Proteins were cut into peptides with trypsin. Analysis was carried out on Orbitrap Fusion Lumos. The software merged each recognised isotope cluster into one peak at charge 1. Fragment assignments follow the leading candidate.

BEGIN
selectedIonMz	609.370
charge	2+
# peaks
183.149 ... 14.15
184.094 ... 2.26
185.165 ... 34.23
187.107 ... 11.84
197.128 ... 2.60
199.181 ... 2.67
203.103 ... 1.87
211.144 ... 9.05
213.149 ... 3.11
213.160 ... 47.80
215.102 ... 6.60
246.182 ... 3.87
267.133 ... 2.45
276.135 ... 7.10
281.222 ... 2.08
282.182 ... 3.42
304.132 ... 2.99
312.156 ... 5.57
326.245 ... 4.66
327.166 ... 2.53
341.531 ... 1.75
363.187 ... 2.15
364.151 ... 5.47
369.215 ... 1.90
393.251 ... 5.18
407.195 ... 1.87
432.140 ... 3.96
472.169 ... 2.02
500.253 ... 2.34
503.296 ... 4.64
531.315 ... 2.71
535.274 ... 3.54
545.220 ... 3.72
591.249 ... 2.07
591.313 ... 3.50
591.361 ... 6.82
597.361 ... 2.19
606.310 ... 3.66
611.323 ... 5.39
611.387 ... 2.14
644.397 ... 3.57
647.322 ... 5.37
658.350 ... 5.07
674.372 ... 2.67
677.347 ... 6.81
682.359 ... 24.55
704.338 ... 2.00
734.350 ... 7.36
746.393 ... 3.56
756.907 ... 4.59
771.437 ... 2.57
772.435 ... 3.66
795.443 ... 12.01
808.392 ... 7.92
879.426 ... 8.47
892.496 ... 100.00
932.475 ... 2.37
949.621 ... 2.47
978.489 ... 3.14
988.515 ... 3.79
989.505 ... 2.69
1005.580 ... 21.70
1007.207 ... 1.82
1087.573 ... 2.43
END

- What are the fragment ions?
  892.50 → y8+
213.16 → b2+
185.17 → a2+
682.36 → y6+
1005.58 → y9+
183.15 → internal LP-CO
795.44 → y7+
211.14 → internal LP
611.32 → y5+
647.32 → internal PIASMF
393.25 → y3+
326.25 → b3+
503.30 → y9++
246.18 → y2+
282.18 → internal PIA
500.25 → internal PIASM
369.22 → internal PIAS

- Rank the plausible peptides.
  1) VILPIASMFVK	0.99

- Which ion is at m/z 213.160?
  The peak at m/z 213.160 comes from b2+, that is, the first 2 residues (VI), charge 1+.

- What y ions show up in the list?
  y2, y3, y5, y6, y7, y8 and y9.

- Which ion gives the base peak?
  The peak at m/z 892.496 comes from y8+, that is, the last 8 residues (PIASMFVK), charge 1+.

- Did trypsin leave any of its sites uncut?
  None present.